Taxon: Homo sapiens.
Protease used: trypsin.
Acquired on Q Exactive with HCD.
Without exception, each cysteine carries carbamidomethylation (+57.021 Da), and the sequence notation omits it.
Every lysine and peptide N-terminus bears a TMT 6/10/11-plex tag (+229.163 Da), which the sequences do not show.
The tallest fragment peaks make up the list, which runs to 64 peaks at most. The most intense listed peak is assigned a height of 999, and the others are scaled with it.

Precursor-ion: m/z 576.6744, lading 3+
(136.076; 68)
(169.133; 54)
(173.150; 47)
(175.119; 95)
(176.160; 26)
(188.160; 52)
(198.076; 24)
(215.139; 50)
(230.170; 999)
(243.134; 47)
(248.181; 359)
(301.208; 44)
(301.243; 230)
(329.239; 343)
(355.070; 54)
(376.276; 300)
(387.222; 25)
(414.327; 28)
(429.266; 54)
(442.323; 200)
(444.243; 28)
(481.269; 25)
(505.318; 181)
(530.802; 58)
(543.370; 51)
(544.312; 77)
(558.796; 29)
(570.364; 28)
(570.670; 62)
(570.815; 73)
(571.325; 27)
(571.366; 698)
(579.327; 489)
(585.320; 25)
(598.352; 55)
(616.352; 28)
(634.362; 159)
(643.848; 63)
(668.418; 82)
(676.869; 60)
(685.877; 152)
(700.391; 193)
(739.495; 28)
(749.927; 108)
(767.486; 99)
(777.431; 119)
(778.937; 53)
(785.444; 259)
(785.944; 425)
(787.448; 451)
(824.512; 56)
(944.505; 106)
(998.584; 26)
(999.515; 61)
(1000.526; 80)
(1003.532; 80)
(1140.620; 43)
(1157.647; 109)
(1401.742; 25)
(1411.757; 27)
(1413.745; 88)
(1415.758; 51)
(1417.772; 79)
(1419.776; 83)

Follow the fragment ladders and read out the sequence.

At charge 3+, a precursor m/z of 576.6744 gives a neutral mass of 1727.001 Da.

With water plus a proton (19.018) as the starting point, the y ladder from the C-terminus reads:
y1 376.276: +357.258 = K(+229.16)
y2 505.318: +129.042 = E
y3 634.362: +129.044 = E
y? 1157.647: +523.285 = an open gap
Intact peptide (MH+) less the final y ion: 570.36 = an open gap

b series, reading in from the N-terminus, initial value a proton (1.007):
b1 329.239: +328.232 = V with the terminal +229.16
b2 442.323: +113.084 = L/I
b3 571.366: +129.043 = E
b4 668.418: +97.052 = P
b5 767.486: +99.068 = V
b6 824.512: +57.026 = G

Between the cleavages of b 824.512 and y 634.362, by the precursor mass: 270.14 = tentatively N + R, order unknown

What the steps support is VLEPVG[gap 270.14]EEK; they leave the rest open. L is written for L/I.

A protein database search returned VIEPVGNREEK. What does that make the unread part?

270.14 = NR (calculated 270.144)
The peptide's calculated mass is 1726.998 Da.

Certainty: 0.99
Ion assignments: 230.170 intact tag, 571.366 b3, 579.327 y8++, 329.239 b1, 376.276 y1, 301.243 a1, 442.323 b2, 700.391 y10++, 505.318 y2, 634.362 y3, 1157.647 y8, 944.505 y6-NH3, 767.486 b5, 668.418 b4, 570.815 y8-NH3++, 643.848 y9++, 570.670 parent-H2O+++, 676.869 b10++, 530.802 y7++, 824.512 b6, 543.370 a3, 215.139 int. IE-CO, 243.134 int. IE, 1140.620 y8-NH3, 616.352 y3-H2O, 739.495 a5, 414.327 a2, 444.243 y5-NH3++, 387.222 y4-NH3++, 481.269 y6++